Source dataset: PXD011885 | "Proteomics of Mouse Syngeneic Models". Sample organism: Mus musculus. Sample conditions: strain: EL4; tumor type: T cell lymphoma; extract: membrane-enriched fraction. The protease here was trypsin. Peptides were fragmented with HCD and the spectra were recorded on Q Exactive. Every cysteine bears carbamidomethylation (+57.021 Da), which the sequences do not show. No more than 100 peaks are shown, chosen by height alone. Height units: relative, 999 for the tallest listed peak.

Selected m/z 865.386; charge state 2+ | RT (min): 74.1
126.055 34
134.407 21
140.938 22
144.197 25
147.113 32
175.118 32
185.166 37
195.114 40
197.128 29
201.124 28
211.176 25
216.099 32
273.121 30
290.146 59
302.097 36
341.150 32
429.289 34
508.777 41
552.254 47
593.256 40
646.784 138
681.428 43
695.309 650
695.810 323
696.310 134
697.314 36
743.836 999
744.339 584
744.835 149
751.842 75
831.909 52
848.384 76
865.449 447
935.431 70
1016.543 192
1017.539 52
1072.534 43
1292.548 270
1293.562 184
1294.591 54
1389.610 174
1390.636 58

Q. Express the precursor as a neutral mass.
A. Applying (m/z − 1.00728) × 2 yields 1728.757 Da.

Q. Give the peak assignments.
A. 175.118 y1, 290.146 y2, 848.384 y7, 935.431 y8, 1292.548 y11, 646.784 y11++, 1389.610 y12, 695.309 y12++, 743.836 y13++, 341.150 b3, 273.121 y2-NH3, 216.099 a2, 195.114 internal PP, 302.097 internal GED, 695.810 y12++ isotope, 696.310 y12++ 2nd isotope, 744.339 y13++ isotope, 744.835 y13++ 2nd isotope, 1293.562 y11 isotope

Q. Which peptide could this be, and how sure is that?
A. NEPPPMESPFQGEDR
Confidence in the match: almost certain, 99%
Other contenders: none

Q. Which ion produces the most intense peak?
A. Ion: y13++. m/z: 743.836. Corresponds to the last 13 residues (PPPMESPFQGEDR), charge 2+.

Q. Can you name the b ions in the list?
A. b3.

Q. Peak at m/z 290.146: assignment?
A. The signal at m/z 290.146 is annotated y2: the last 2 residues (DR), charge 1+.